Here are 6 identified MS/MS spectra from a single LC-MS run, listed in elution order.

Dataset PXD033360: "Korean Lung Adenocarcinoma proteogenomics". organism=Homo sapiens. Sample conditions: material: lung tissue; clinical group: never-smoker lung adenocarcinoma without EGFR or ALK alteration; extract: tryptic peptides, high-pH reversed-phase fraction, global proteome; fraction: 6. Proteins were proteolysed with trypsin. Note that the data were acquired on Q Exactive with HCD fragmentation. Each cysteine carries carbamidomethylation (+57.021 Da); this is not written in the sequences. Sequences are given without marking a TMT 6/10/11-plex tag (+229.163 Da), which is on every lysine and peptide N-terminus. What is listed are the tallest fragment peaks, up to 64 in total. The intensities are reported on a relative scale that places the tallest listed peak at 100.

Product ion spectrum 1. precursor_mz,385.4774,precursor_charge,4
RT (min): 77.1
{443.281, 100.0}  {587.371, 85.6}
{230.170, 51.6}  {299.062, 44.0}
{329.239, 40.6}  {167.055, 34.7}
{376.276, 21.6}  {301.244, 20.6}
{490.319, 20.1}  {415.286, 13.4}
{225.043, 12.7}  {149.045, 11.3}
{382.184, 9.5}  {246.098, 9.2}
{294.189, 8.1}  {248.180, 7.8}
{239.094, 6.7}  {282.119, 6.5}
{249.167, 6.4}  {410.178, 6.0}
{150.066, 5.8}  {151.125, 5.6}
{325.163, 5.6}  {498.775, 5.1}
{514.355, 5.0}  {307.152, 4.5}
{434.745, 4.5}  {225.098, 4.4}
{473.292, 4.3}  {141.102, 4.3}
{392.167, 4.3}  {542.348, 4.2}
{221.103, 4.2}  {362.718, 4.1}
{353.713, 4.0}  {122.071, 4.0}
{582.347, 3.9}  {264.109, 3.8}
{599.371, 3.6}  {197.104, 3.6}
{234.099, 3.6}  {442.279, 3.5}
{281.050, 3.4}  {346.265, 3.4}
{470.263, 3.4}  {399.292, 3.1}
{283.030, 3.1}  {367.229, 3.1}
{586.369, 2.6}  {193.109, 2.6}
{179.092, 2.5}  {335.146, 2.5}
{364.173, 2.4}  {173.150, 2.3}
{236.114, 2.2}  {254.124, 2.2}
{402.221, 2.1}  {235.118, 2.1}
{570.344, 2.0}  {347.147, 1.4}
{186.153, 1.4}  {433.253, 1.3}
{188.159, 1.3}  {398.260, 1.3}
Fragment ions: 197.10 [internal SH-CO]; 225.10 [internal SH]; 230.17 [intact tag]; 235.12 [internal HP]; 264.11 [internal GSH-H2O]; 282.12 [internal GSH]; 294.19 [y3++]; 301.24 [a1+]; 329.24 [b1+]; 362.72 [y4++]; 376.28 [y1+]; 415.29 [a2+]; 434.75 [y6++]; 443.28 [b2+]; 470.26 [y7++]; 473.29 [y2-NH3+]; 490.32 [y2+]; 498.78 [y8++]; 514.36 [a3+]; 542.35 [b3+]; 570.34 [y3-NH3+]; 582.35 [b4-NH3+]; 587.37 [y3+]; 599.37 [b4+]
Matches: {"VNVGAGSHPNK picked at isotope +1": "very strong"}
Mods: only the fixed ones
Chemical formula: C61[13C]8H114N18[15N]2O19
From protein: Filamin-A (FLNA, P21333)
Organism: Homo sapiens
Order taken from the database: G6-S7

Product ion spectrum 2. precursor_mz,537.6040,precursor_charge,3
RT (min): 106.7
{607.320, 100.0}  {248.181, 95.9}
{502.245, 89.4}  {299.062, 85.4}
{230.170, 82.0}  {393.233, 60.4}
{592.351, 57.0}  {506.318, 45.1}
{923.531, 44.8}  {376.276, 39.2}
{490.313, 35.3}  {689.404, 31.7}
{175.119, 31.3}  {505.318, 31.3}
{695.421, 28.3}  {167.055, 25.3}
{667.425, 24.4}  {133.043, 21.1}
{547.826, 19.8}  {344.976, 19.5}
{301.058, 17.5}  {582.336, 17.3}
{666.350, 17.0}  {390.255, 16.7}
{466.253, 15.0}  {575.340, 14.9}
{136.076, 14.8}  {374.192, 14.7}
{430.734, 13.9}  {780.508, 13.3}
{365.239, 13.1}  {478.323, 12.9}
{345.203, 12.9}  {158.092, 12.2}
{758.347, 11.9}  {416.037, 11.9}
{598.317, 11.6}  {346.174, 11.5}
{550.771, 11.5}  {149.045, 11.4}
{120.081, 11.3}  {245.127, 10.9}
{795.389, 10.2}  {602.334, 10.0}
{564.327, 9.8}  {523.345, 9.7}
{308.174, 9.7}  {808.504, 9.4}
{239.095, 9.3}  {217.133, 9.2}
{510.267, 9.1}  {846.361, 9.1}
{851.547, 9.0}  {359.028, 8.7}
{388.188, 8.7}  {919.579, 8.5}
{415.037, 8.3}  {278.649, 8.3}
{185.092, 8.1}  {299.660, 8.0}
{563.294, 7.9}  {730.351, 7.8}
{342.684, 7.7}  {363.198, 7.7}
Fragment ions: 120.08 [imm F]; 133.04 [imm C(cam)]; 158.09 [y1-NH3+]; 175.12 [y1+]; 230.17 [intact tag]; 245.13 [y2-NH3+]; 299.66 [b3-NH3++]; 308.17 [b3++]; 346.17 [y3-NH3+]; 363.20 [y3+]; 388.19 [b4++]; 502.25 [b6++]; 510.27 [y4+]; 550.77 [b7++]; 598.32 [b3-NH3+]; 607.32 [y5+]; 758.35 [b4-NH3+]
Matches: {"DRNCLDPFTSR picked at isotope +1": "very strong"}
Mods: only the fixed ones
Chemical formula: C64[13C]4H109N20[15N]O22S
From protein: Chaperone Ric-8A (RIC8A, Q9NPQ8)
Organism: Homo sapiens
Order taken from the database: D1-N3, L5-D6, T9-S10

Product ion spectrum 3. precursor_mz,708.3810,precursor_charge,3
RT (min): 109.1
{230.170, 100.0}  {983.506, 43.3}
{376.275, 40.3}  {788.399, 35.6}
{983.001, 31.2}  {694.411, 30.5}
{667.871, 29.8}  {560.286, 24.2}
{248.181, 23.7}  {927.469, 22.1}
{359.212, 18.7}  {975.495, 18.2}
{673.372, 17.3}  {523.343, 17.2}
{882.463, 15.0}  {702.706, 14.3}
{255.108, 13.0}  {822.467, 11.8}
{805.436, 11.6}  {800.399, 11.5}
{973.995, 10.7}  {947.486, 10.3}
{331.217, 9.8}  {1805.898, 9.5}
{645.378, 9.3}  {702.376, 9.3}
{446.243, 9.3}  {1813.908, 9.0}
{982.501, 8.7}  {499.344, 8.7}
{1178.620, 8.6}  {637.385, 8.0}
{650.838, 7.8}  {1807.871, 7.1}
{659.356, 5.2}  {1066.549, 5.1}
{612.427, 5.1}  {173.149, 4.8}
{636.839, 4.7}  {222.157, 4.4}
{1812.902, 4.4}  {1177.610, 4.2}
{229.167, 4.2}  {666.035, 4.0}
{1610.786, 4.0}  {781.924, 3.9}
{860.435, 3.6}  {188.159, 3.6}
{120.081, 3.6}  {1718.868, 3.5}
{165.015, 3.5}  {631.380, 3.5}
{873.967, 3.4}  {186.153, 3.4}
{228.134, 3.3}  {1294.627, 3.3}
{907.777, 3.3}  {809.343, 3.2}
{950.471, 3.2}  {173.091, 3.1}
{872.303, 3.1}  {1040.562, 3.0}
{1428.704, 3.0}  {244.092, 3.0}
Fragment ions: 120.08 [imm F]; 228.13 [internal NL]; 230.17 [intact tag]; 244.09 [internal NE]; 331.22 [a1+]; 359.21 [b1+]; 376.28 [y1+]; 446.24 [b2+]; 523.34 [y2+]; 560.29 [b3+]; 637.39 [y3+]; 645.38 [a4+]; 650.84 [b9++]; 659.36 [y9-NH3++]; 667.87 [y9++]; 673.37 [b4+]; 694.41 [y4+]; 702.38 [prec-NH3+++]; 702.71 [prec-NH3+++ 13C]; 781.92 [y11++]; 788.40 [b5+]; 800.40 [b12++]; 805.44 [y5-NH3+]; 822.47 [y5+]; 882.46 [y13++]; 927.47 [b6-NH3+]; 1040.56 [b7-NH3+]
Matches: {"ESNLDRLNEQGNFK picked at isotope +1": "very strong"}
Mods: only the fixed ones
Chemical formula: C85[13C]8H150N24[15N]2O30
From protein: E3 ubiquitin-protein ligase RBBP6 (RBBP6, Q7Z6E9)
Organism: Homo sapiens
Order taken from the database: R6-E9

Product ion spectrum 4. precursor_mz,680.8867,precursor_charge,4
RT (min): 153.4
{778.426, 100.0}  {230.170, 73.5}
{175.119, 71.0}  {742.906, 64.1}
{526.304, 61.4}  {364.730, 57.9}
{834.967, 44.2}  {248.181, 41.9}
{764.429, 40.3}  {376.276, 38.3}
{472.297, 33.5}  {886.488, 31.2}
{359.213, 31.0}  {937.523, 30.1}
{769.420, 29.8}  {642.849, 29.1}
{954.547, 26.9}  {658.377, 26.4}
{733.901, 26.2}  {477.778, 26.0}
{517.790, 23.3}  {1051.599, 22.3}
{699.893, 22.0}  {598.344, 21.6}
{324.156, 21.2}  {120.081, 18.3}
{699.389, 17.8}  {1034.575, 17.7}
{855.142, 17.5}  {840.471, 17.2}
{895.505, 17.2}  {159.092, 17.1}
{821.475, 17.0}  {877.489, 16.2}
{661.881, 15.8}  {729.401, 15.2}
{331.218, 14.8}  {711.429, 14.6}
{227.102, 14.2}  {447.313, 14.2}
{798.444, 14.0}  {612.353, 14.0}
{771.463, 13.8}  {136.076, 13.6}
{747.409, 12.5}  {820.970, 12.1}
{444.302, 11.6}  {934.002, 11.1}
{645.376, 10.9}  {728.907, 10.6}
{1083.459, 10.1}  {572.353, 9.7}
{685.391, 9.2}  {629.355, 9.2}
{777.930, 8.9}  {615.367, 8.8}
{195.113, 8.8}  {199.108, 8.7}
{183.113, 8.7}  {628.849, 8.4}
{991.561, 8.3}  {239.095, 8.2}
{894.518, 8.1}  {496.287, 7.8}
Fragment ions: 159.09 [imm W]; 175.12 [y1+]; 195.11 [internal PP]; 199.11 [internal PE-CO]; 227.10 [internal PE]; 230.17 [intact tag]; 324.16 [internal PPE]; 331.22 [y2+]; 359.21 [b1+]; 364.73 [y6++]; 444.30 [y3+]; 472.30 [b2+]; 477.78 [y8++]; 517.79 [y9-NH3++]; 526.30 [y9++]; 598.34 [y5-NH3+]; 615.37 [y5+]; 642.85 [b8++]; 658.38 [b3+]; 661.88 [y12++]; 699.39 [b9++]; 699.89 [b9++ 13C]; 711.43 [y6-NH3+]; 733.90 [b10-H2O++]; 742.91 [b10++]; 769.42 [b11-H2O++]; 771.46 [b4+]; 778.43 [b11++]; 834.97 [b12++]; 840.47 [y7-NH3+]; 886.49 [b5+]; 937.52 [y8-NH3+]; 954.55 [y8+]; 1034.58 [y9-NH3+]; 1051.60 [y9+]
Matches: {"ELWLDRNQLSALPPELGNLRR picked at isotope +1": "very strong"}
Mods: only the fixed ones
Chemical formula: C118[13C]4H200N35[15N]O34
From protein: Protein scribble homolog (SCRIB, Q14160)
Organism: Homo sapiens
Order taken from the database: R6-Q8, P14-E15, G17-N18

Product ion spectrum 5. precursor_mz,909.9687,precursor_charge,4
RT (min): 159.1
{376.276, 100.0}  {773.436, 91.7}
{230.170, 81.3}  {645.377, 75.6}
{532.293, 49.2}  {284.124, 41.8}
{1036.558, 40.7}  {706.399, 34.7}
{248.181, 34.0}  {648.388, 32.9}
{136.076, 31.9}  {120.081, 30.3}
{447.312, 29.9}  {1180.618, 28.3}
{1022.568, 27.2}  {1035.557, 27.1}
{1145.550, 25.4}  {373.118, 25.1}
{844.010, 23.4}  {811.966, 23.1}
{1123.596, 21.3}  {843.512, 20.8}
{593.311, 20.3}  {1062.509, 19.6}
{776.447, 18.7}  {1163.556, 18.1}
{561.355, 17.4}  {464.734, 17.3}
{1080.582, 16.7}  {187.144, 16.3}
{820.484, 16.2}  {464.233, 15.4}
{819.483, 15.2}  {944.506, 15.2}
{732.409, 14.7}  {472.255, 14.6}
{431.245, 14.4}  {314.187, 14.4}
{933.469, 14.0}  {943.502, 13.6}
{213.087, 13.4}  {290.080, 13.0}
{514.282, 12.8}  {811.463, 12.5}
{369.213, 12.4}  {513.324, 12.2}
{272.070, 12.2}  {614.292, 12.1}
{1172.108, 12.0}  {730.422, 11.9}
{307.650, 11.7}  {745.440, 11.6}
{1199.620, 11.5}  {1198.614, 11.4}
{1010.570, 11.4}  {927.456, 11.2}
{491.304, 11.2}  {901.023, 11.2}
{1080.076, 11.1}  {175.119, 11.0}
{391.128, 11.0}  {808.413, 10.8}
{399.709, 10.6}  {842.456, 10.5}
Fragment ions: 230.17 [intact tag]; 272.07 [internal CE-H2O]; 290.08 [internal CE]; 373.12 [internal CET-H2O]; 376.28 [y1+]; 391.13 [internal CET]; 431.25 [b2+]; 447.31 [y2+]; 514.28 [b3-H2O+]; 532.29 [b3+]; 561.36 [y3+]; 645.38 [b4+]; 648.39 [y4+]; 730.42 [y11++]; 745.44 [a5+]; 773.44 [b5+]; 776.45 [y5+]; 843.51 [y13++]; 844.01 [y13++ 13C]; 901.02 [y14++]; 933.47 [b6+]; 1022.57 [y16++]; 1062.51 [b7+]; 1080.08 [y17++]; 1080.58 [y17++ 13C]; 1123.60 [y18++]; 1145.55 [b8-H2O+]; 1163.56 [b8+]; 1172.11 [y19-NH3++]; 1180.62 [y19++]
Matches: {"NSTLQCETINSDNEDLLARIETLQSNAK picked at isotope +1": "strong"}
Mods: only the fixed ones
Chemical formula: C145[13C]8H257N41[15N]2O56S
From protein: GRIP and coiled-coil domain-containing protein 2 (GCC2, Q8IWJ2)
Organism: Homo sapiens
Order taken from the database: N1-S2, N13-E14, A18-L23

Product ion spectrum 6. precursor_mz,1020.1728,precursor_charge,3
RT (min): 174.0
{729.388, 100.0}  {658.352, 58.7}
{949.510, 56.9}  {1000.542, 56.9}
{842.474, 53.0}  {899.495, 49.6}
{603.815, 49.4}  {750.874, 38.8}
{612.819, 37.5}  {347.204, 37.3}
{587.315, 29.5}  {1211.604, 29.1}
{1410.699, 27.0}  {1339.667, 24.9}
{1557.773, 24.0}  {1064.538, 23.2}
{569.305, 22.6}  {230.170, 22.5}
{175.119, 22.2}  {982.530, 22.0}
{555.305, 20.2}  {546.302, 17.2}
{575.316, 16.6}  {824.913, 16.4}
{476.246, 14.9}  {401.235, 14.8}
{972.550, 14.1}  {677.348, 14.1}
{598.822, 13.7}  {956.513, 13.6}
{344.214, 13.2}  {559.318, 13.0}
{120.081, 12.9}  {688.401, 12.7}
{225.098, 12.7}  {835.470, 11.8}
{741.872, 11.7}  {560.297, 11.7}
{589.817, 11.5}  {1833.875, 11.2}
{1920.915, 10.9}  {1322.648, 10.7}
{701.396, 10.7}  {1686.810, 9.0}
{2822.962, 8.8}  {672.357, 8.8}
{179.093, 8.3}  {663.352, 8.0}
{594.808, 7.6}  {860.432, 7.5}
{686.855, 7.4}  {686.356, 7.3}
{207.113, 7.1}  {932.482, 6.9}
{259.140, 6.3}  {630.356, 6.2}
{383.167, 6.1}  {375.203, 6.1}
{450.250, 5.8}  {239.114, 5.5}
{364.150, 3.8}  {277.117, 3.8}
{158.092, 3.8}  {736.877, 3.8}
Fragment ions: 120.08 [imm F]; 158.09 [y1-NH3+]; 175.12 [y1+]; 225.10 [internal HS]; 230.17 [intact tag]; 239.11 [internal TH]; 259.14 [y2-NH3+]; 277.12 [internal FE]; 344.21 [b1+]; 347.20 [y3+]; 364.15 [internal SFE]; 375.20 [internal NFL]; 383.17 [internal GTHS]; 401.24 [b2+]; 476.25 [y4+]; 559.32 [a3+]; 560.30 [b9-H2O++]; 569.31 [b9++]; 575.32 [y5+]; 587.32 [b3+]; 603.82 [b10-H2O++]; 612.82 [b10++]; 630.36 [a4+]; 658.35 [b4+]; 677.35 [b11-H2O++]; 686.36 [b11++]; 686.86 [b11++ 13C]; 688.40 [y6+]; 701.40 [a5+]; 729.39 [b5+]; 741.87 [b12-H2O++]; 750.87 [b12++]; 835.47 [y7+]; 842.47 [b6+]; 899.50 [b7+]; 932.48 [y8-NH3+]; 949.51 [y8+]; 972.55 [a8+]; 982.53 [b8-H2O+]; 1000.54 [b8+]; 1064.54 [y9+]; 1211.60 [y10+]; 1322.65 [y11-NH3+]; 1339.67 [y11+]; 1410.70 [y12+]; 1557.77 [y13+]; 1686.81 [y14+]; 1833.88 [y15+]; 1920.92 [y16+]
Matches: {"NGWAAIGTHSFEFAQFDNFLVEATR picked at isotope +1": "very strong"}
Mods: only the fixed ones
Chemical formula: C138[13C]4H202N35[15N]O40
From protein: Galactocerebrosidase (GALC, P54803)
Organism: Homo sapiens
Order taken from the database: A23-T24